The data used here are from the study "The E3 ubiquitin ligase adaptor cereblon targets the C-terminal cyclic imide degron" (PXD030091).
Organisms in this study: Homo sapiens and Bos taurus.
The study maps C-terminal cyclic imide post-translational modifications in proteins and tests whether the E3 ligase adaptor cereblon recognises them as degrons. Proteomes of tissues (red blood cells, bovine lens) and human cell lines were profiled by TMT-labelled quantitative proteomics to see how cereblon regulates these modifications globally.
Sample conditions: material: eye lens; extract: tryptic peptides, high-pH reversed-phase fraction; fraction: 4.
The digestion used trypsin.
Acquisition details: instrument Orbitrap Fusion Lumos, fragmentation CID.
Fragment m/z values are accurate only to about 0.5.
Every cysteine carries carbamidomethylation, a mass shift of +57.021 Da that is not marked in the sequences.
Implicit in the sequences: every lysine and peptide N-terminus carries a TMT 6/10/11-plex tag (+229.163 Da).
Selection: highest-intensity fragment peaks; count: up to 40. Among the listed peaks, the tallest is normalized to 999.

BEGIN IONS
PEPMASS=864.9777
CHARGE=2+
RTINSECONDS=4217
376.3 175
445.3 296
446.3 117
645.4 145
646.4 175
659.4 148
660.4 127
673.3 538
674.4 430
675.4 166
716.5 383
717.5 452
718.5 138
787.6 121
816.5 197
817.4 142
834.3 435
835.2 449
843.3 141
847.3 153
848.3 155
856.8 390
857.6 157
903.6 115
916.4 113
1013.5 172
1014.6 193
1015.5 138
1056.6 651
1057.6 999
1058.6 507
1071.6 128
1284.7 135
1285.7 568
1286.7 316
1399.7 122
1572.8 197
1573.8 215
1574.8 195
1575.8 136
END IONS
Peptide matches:
* TNPMPGSVGPWK - 80%
Neutral mass: 1727.941 Da
Fragment matches:
- y1, 376.3
- y3, 659.4
- y4, 716.5
- y8, 1056.6
- y10, 1284.7
- b2, 445.3
- b4, 673.3
- b8, 1013.5
- a4, 645.4
- precursor-NH3 2+, 856.8
- b2 iso1, 446.3